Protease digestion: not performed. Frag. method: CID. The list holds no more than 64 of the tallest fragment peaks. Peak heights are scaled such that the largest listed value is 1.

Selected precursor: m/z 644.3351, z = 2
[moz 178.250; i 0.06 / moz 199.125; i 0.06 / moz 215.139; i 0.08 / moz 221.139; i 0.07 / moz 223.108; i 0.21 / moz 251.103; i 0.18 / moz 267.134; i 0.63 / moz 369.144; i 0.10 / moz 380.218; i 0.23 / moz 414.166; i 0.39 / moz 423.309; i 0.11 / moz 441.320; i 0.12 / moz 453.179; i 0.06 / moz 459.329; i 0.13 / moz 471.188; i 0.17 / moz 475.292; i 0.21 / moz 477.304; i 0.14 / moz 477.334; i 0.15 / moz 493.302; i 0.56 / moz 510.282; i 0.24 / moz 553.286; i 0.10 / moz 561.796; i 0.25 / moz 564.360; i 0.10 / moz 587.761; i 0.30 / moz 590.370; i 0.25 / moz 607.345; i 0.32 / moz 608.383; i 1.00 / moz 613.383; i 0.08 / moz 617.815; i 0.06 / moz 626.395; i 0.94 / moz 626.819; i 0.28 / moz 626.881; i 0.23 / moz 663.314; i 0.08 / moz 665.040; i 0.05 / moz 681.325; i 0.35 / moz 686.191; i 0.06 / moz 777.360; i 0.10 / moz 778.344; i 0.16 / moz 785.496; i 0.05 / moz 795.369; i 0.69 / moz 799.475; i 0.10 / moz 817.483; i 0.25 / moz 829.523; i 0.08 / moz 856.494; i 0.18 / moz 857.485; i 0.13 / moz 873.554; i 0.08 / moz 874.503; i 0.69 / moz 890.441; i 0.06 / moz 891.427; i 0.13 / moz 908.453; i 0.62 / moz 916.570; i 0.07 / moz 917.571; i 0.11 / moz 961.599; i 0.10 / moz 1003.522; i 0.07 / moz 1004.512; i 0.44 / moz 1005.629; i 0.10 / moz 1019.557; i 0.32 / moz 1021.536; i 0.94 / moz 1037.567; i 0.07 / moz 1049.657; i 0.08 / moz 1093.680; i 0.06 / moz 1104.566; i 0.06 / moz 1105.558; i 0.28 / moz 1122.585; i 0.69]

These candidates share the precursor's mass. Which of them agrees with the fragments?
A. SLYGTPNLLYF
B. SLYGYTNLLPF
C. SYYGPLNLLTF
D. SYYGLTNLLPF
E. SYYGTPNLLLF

SYYGPLNLLTF, option C.

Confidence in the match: 0.99
Peaks accounted for:
internal LT	215.139
a2	223.108
b2	251.103
y2	267.134
y3	380.218
b3	414.166
b4-H2O	453.179
b4	471.188
y4-H2O	475.292
y4	493.302
y5	607.345
b6-H2O	663.314
b6	681.325
b7-H2O	777.360
b7-NH3	778.344
b7	795.369
y7-H2O	799.475
y7	817.483
y8-H2O	856.494
y8-NH3	857.485
y8	874.503
b8-H2O	890.441
b8-NH3	891.427
b8	908.453
b9-H2O	1003.522
b9-NH3	1004.512
y9-H2O	1019.557
b9	1021.536
y9	1037.567
b10-H2O	1104.566
b10-NH3	1105.558
b10	1122.585